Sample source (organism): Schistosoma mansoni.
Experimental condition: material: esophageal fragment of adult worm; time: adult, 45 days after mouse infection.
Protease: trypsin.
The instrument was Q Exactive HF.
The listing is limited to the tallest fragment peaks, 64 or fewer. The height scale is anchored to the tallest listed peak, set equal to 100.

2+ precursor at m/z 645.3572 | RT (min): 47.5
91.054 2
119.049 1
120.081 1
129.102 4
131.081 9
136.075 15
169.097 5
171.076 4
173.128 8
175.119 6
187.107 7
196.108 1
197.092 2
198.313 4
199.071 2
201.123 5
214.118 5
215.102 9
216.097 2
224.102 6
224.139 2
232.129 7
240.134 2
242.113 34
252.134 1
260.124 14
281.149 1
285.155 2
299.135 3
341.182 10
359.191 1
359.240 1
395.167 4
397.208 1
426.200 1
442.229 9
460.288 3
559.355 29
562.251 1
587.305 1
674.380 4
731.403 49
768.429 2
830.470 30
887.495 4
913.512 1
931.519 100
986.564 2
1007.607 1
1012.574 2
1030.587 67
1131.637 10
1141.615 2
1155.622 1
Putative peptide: [Carbamidomethyl]-TTVTVGDVTAIR (favoured, 75%)
Fragment matches: 931.519 (y9); 1030.587 (y10); 731.403 (y7); 242.113 (b2-H2O); 830.470 (y8); 559.355 (y5); 260.124 (b2); 1131.637 (y11); 341.182 (b3-H2O); 215.102 (int. DV); 131.081 (a1); 442.229 (b4-H2O); 173.128 (int. TV-CO); 232.129 (a2); 187.107 (int. DV-CO); 175.119 (y1); 201.123 (int. TV); 674.380 (y6); 460.288 (y4); 1012.574 (y10-H2O); 359.191 (b3); 913.512 (y9-H2O); 359.240 (y3)